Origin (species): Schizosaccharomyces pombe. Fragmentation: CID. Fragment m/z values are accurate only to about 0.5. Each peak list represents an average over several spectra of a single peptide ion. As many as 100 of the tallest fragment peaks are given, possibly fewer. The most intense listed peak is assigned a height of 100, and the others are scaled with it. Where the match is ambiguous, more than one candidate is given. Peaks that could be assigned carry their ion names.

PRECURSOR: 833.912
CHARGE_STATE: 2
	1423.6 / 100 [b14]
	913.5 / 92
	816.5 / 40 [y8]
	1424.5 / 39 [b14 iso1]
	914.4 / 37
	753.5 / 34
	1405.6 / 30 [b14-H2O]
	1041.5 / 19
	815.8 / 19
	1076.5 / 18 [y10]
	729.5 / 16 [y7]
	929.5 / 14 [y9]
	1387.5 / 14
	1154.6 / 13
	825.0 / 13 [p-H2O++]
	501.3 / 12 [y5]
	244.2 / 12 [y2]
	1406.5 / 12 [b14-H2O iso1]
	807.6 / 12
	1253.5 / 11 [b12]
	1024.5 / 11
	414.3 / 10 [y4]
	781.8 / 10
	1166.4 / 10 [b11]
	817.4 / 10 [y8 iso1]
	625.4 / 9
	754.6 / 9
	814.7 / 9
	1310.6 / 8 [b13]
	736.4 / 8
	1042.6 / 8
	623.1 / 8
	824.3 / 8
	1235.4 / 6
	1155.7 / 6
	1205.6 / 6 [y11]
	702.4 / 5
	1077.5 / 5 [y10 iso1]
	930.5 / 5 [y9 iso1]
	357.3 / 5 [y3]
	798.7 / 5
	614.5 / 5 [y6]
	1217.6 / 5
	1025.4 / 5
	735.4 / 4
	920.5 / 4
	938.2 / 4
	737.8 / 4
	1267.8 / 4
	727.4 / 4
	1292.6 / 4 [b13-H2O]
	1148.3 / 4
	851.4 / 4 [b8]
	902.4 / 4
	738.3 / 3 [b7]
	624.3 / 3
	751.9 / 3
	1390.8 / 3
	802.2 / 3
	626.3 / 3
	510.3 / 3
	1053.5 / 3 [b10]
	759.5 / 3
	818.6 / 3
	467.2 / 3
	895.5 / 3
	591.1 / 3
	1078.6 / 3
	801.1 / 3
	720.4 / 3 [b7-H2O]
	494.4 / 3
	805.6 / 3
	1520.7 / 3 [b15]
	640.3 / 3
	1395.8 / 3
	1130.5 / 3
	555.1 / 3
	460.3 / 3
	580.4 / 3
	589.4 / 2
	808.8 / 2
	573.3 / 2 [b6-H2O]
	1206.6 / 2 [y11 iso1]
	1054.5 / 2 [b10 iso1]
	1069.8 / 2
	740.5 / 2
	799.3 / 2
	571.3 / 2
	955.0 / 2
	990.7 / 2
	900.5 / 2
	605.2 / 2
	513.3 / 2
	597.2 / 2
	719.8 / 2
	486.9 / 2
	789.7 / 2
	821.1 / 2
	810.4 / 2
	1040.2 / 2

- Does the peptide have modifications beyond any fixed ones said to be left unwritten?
  Modifications to report: none.

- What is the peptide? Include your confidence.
    STSDAEFLSDISGIPK - 99%

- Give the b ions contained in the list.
  b7, b8, b10, b11, b12, b13, b14 and b15.

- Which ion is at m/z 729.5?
  m/z 729.5 = y7; the last 7 residues (DISGIPK), charge 1+.

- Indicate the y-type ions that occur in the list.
  y2, y3, y4, y5, y6, y7, y8, y9, y10 and y11.